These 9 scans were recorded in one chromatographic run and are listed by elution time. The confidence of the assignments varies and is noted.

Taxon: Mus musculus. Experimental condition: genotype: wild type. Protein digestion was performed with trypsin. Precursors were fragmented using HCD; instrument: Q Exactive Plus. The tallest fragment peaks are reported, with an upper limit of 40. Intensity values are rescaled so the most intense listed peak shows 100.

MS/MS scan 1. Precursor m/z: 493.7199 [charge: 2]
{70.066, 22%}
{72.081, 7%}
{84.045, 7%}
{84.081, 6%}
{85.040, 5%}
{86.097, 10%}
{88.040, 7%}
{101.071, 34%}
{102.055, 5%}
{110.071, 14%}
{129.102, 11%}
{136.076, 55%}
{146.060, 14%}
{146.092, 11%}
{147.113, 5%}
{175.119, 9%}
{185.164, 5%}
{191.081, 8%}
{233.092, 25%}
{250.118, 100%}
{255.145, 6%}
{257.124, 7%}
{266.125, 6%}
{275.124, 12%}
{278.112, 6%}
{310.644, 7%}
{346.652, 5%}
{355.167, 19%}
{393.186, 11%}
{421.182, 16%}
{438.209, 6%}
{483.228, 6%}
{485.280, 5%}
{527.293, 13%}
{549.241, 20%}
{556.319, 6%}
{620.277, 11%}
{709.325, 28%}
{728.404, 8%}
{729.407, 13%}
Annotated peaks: no ion series assigned
What it could be: no confident match
Precursor neutral mass: 985.425 Da

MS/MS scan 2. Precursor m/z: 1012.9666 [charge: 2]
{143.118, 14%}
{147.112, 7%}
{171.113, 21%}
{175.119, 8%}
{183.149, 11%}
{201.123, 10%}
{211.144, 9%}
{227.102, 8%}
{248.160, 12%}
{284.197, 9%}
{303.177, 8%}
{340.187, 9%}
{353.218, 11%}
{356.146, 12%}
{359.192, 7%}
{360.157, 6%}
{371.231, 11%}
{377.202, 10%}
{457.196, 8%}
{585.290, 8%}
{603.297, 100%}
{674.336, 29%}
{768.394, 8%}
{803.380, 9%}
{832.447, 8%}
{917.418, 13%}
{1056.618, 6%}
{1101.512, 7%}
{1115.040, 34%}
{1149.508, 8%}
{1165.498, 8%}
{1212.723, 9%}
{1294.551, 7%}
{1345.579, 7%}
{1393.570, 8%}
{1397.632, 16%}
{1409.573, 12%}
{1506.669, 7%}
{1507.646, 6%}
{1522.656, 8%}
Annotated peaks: y1 +K 147.112 | y2 +T 248.160 | y3 +E 377.202 | y5 +PE 603.297 | y6 +A 674.336 | y7 +E 803.380 | y8 +N 917.418 | y10 +TM 1149.508 | y12 +N[+0.9840]E 1393.570 | y13 +L 1506.669 | b2 +AV 171.113 | b3 +I 284.197 | b4 +S 371.231 | y3-H2O 359.192 | y5-H2O 585.290 | b4-H2O 353.218 | a2 143.118 | internal IS 201.123 | internal PE 227.102 | internal PEE 356.146 | internal PEET 457.196
What it could be:
* AVISM[+15.9949]LN[+0.9840]ETMNEAPEETK with an M+1 precursor (0.90)
Calculated mass: 2022.9126 Da | Backbone bonds with an ion: 13 of 17 | Protein match: Excitatory amino acid transporter 2 (Slc1a2, P43006) | Precursor neutral mass: 2023.919 Da (M+1 peak)

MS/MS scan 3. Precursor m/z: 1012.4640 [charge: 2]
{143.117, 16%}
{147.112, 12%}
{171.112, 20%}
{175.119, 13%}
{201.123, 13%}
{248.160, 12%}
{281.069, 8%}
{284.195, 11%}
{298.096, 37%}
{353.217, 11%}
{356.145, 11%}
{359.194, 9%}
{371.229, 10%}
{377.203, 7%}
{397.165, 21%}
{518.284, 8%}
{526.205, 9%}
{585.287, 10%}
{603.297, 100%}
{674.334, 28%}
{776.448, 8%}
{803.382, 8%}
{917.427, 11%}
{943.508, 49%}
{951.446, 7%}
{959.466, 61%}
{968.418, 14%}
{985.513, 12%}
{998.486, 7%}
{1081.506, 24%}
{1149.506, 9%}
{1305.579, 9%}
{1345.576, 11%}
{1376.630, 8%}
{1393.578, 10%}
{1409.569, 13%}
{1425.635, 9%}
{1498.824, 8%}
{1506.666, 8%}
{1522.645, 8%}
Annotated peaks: y1 +K 147.112 | y2 +T 248.160 | y3 +E 377.203 | y5 +PE 603.297 | y6 +A 674.334 | y7 +E 803.382 | y8 +N 917.427 | y10 +TM 1149.506 | y12 +N[+0.9840]E 1393.578 | y13 +L 1506.666 | b2 +AV 171.112 | b3 +I 284.195 | b4 +S 371.229 | y3-H2O 359.194 | y5-H2O 585.287 | b4-H2O 353.217 | a2 143.117 | internal IS 201.123 | internal PEE 356.145
What it could be:
* AVISM[+15.9949]LN[+0.9840]ETMNEAPEETK (0.85)
* AVISMLN[+0.9840]ETM[+15.9949]NEAPEETK (0.10)
Localization is not certain.
Calculated mass: 2022.9126 Da | Precursor mass error: +0.4 ppm | Backbone bonds with an ion: 13 of 17 | Protein match: Excitatory amino acid transporter 2 (Slc1a2, P43006) | Precursor neutral mass: 2022.913 Da

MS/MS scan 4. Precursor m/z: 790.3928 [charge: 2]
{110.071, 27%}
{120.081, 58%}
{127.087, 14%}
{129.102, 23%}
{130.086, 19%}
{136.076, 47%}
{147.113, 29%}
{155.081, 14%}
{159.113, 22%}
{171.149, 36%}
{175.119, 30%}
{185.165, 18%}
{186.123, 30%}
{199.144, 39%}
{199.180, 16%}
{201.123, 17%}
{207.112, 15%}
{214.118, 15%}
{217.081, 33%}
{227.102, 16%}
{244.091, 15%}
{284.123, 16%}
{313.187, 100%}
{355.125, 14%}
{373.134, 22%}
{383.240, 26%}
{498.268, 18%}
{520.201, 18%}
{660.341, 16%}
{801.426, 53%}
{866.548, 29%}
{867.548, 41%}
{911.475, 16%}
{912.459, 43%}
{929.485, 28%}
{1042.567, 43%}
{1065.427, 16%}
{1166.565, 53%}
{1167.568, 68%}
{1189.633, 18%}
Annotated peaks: y1 +K 147.113 | y3 +HV 383.240 | y4 +D 498.268 | y7 +GFV 801.426 | y8 +Q 929.485 | y9 +I 1042.567 | y10 +F 1189.633 | b2 +TN[+0.9840] 217.081 | y1-H2O 129.102 | y1-NH3 130.086 | y8-H2O 911.475 | y8-NH3 912.459 | b4-H2O 373.134 | b5-H2O 520.201 | immonium H 110.071 | immonium F 120.081
What it could be:
* TN[+0.9840]SSFIQGFVDHVK (0.90)
Calculated mass: 1578.7678 Da | Precursor mass error: +2.0 ppm | Backbone bonds with an ion: 8 of 13 | Protein match: Prosaposin (Psap, Q61207) | Precursor neutral mass: 1578.771 Da

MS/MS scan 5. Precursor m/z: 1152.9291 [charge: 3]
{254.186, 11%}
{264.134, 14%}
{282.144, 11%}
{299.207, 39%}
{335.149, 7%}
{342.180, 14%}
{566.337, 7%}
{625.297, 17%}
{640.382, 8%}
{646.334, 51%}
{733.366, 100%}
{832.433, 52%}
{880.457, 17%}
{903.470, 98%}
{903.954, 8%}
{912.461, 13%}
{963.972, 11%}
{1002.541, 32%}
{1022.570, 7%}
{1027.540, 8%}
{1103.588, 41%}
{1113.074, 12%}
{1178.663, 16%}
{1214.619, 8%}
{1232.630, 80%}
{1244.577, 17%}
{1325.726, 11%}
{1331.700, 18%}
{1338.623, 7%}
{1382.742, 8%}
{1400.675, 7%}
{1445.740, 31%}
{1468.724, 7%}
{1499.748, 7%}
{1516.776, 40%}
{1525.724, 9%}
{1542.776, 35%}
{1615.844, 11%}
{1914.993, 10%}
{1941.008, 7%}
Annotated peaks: y2 +C[+57.0215]R 335.149 | y5 +PTI 646.334 | y6 +S 733.366 | y7 +V 832.433 | y8 +A 903.470 | y9 +V 1002.541 | y10 +T 1103.588 | y11 +E 1232.630 | y12 +V 1331.700 | y13 +N 1445.740 | y14 +A 1516.776 | y15 +V 1615.844 | y18 +PTT 1914.993 | b2 +LK[+57.0215] 299.207 | b5 +PPF 640.382 | b9 1022.570 | b11 +GV 1178.663 | b12 +F 1325.726 | b13 +G 1382.742 | b14 +C[+57.0215] 1542.776 | b18 1941.008 | b21 2+ +ANV 1113.074 | y11-H2O 1214.619 | y14-NH3 1499.748 | y27-NH3 2+ 1400.675 | b17-H2O 2+ 912.461 | internal PPF 342.180 | internal PPFPAD 625.297
What it could be:
* LK[+57.0215]PPFPADVGVFGC[+57.0215]PTTVANVETVAVSPTIC[+57.0215]R (0.55)
* [+57.0215]-LKPPFPADVGVFGC[+57.0215]PTTVANVETVAVSPTIC[+57.0215]R (0.15)
* none of these (0.30)
Localization is not certain.
Precursor neutral mass: 3455.765 Da

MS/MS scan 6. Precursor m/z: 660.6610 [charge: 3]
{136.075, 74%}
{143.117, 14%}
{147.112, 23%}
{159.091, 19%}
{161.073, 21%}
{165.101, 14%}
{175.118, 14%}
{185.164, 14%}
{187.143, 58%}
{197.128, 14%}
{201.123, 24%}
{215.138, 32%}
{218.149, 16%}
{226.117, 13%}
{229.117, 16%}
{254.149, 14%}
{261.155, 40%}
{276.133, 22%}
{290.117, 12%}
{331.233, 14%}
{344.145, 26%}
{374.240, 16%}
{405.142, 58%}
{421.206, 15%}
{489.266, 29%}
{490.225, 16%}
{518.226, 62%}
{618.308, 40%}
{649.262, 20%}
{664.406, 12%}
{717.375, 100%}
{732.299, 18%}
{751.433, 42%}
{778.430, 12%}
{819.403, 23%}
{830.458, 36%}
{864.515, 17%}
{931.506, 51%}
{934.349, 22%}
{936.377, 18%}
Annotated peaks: y1 +K 147.112 | y2 +N 261.155 | y3 +I 374.240 | y4 +D 489.266 | y5 +E 618.308 | y6 +V 717.375 | y7 +I 830.458 | y8 +T 931.506 | b2 +[+57.0215]-MT 290.117 | b3 +D 405.142 | b4 +I 518.226 | b5 +M 649.262 | b8 +TEG 936.377 | b6-H2O 732.299 | a1 161.073 | internal IT-CO 187.143 | internal IT-H2O 197.128 | internal DI-CO 201.123 | internal IT 215.138 | internal DI 229.117 | internal VED 344.145
What it could be:
* [+57.0215]-MTDIMTEGITIVEDINK (0.70)
* none of these (0.30)
Precursor neutral mass: 1978.961 Da

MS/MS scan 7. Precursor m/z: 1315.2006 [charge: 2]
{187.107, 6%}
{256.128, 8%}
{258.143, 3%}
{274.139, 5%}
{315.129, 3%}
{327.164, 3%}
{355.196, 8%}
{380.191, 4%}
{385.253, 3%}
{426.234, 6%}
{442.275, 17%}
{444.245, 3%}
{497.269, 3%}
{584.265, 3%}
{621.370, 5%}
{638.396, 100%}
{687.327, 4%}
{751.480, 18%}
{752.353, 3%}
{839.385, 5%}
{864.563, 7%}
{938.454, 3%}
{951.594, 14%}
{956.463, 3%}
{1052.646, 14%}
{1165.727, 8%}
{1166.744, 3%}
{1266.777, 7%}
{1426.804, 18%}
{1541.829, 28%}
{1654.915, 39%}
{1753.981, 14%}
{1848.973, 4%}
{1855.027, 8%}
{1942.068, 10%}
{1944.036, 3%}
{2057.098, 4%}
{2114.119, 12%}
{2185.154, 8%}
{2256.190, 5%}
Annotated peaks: y3 +PIR 385.253 | y4 +G 442.275 | y6 +PV 638.396 | y7 +L 751.480 | y8 +L 864.563 | y9 +S 951.594 | y10 +T 1052.646 | y11 +L 1165.727 | y12 +T 1266.777 | y13 +C[+57.0215] 1426.804 | y14 +N[+0.9840] 1541.829 | y15 +L 1654.915 | y16 +V 1753.981 | y17 +T 1855.027 | y18 +S 1942.068 | y19 +D 2057.098 | y20 +G 2114.119 | y21 +A 2185.154 | y22 +A 2256.190 | b2 +SV 187.107 | b3 +S 274.139 | b5 +VA 444.245 | b8 +AGD 687.327 | y6-NH3 621.370 | b3-H2O 256.128 | b4-H2O 355.196 | b5-H2O 426.234 | b6-H2O 497.269 | b11-H2O 956.463 | internal SVA 258.143 | internal AAGD 315.129
What it could be:
* SVSVAAGDSTVLN[+0.9840]C[+57.0215]TLTSLLPVGPIR with an M+1 precursor (0.90)
Calculated mass: 2627.3840 Da | Backbone bonds with an ion: 21 of 25 | Protein match: Tyrosine-protein phosphatase non-receptor type substrate 1 (Sirpa, P97797) | Precursor neutral mass: 2628.387 Da (M+1 peak)

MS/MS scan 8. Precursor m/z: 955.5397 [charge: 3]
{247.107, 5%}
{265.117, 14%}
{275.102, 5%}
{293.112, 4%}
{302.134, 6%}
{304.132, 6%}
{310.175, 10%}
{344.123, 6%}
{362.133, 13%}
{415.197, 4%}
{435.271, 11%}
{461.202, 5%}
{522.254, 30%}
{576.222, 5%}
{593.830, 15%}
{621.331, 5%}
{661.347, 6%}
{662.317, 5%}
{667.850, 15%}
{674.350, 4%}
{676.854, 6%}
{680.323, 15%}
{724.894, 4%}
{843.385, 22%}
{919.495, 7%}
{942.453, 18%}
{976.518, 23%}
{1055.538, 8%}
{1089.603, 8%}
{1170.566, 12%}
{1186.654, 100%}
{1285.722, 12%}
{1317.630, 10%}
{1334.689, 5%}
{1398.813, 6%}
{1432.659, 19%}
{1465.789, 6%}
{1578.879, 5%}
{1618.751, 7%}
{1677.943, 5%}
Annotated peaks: y3 +FLR 435.271 | y5 +AD 621.331 | y8 +GQI 919.495 | y9 +G 976.518 | y10 +I 1089.603 | y11 +P 1186.654 | y11 2+ 593.830 | y12 +V 1285.722 | y13 +I 1398.813 | b3 +VGM[+15.9949] 304.132 | b7 674.350 | b13 2+ 676.854 | b14 +I 1465.789 | b15 +I 1578.879 | b16 +V 1677.943 | b13-H2O 1334.689 | b13-H2O 2+ 667.850
What it could be:
* VGM[+15.9949]LSAVPHLVMTIIVPIGGQIADFLR with an M+1 precursor (0.90)
Calculated mass: 2862.5864 Da | Backbone bonds with an ion: 11 of 26 | Protein match: Vesicular glutamate transporter 2 (Slc17a6, Q8BLE7) | Precursor neutral mass: 2863.597 Da (M+1 peak)

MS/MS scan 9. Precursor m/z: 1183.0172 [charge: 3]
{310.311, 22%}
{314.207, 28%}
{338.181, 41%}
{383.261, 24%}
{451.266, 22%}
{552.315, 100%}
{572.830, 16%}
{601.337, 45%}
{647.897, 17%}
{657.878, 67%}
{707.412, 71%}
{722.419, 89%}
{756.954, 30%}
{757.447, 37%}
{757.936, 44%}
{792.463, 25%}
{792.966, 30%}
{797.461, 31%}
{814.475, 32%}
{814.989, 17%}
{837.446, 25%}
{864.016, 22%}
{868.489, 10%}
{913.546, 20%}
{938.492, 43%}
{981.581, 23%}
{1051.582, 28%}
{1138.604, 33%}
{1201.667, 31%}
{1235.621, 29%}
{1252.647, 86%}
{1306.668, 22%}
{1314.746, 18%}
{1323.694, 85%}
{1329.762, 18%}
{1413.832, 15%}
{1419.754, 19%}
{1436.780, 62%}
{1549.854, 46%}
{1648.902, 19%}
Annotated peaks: y2 +YR 338.181 | y3 +L 451.266 | y4 +T 552.315 | y6 +GI 722.419 | y7 +D 837.446 | y8 +T 938.492 | y9 +L 1051.582 | y10 +S 1138.604 | y11 +N 1252.647 | y12 +A 1323.694 | y13 +I 1436.780 | y14 +L 1549.854 | b3 +SII 314.207 | y11-NH3 1235.621 | y12-NH3 1306.668 | y13-NH3 1419.754
What it could be:
* SIIPVVM[+15.9949]AGIIAIYGLVVAVLIANSLTDGITLYR with an M+2 precursor (0.90)
Calculated mass: 3544.0354 Da | Backbone bonds with an ion: 13 of 33 | Protein match: V-type proton ATPase 16 kDa proteolipid subunit c (Atp6v0c, P63082) | Precursor neutral mass: 3546.030 Da (M+2 peak)